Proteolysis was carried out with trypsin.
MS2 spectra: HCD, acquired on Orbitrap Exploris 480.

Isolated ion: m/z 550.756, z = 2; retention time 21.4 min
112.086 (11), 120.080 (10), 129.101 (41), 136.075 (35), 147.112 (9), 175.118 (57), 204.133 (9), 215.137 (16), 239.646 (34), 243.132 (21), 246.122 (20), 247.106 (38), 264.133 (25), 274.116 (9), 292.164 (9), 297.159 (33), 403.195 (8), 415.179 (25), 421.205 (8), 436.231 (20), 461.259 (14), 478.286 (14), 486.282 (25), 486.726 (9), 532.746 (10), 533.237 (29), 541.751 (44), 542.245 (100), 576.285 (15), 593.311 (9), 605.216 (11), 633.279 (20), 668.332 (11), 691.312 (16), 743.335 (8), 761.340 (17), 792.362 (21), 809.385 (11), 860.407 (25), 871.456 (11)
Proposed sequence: QYTDDFRR 99%
Modified residues: none | Formula: C47H69N15O16 | Matched intensity: 52% | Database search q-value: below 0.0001 | Observed mass: 1099.497 Da | Residues the ladder does not order: T3-D4, F6-R7
Assigned peaks: 112.086 [R-NH3 immonium], 120.080 [F immonium], 136.075 [Y immonium], 175.118 [y1], 264.133 [a2], 274.116 [b2-H2O], 297.159 [y4^2+], 461.259 [y3-NH3], 478.286 [y3], 486.726 [y7^2+], 541.751 [parent-H2O^2+], 542.245 [parent-NH3^2+], 576.285 [y4-NH3], 593.311 [y4], 605.216 [b5-H2O], 691.312 [y5-NH3], 792.362 [y6-NH3], 809.385 [y6]